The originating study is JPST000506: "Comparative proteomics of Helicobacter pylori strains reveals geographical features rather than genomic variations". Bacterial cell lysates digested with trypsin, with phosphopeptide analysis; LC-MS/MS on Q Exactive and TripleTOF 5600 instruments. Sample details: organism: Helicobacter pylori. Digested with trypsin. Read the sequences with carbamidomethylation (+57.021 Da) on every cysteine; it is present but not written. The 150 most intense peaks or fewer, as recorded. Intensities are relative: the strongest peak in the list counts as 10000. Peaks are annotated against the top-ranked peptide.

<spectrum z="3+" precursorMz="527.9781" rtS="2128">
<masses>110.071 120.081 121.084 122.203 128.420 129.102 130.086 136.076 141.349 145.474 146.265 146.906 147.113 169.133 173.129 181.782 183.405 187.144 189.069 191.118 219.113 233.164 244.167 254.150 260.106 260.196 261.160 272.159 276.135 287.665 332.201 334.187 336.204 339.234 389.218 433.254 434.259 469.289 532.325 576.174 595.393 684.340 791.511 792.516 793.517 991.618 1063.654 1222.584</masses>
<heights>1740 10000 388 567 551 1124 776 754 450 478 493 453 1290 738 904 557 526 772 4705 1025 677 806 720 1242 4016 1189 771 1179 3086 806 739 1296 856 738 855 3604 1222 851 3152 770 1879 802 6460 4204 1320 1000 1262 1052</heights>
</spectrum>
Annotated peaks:
147.113  y1
260.196  y2
595.393  y5
791.511  y7
991.618  y9
189.069  b2
260.106  b3
129.102  y1-18
130.086  y1-17
191.118  int. AF-28
219.113  int. AF
233.164  int. FL-28
254.150  int. LAS-18
261.160  int. FL
272.159  int. LAS
276.135  int. GAF
334.187  int. PVH
336.204  int. VHV
389.218  int. GAFL
433.254  int. PVHV
532.325  int. PVHVV
110.071  immonium H
120.081  immonium F
121.084  immonium F+i
434.259  int. PVHV+i
792.516  y7+i
793.517  y7+2i
Peptide candidates:
1. MGAFLASIPVHVVLK | confident
Molecular formula: C75H124N18O17S; Error: +0.8 ppm; Protein: Glucokinase (glk, O25731); Location: 301-315; Organism: Helicobacter pylori; Precursor neutral mass: 1580.912 Da; Residues the ladder does not order: M1-G2, F4-A6, S7-I8, P9-V10, H11-V13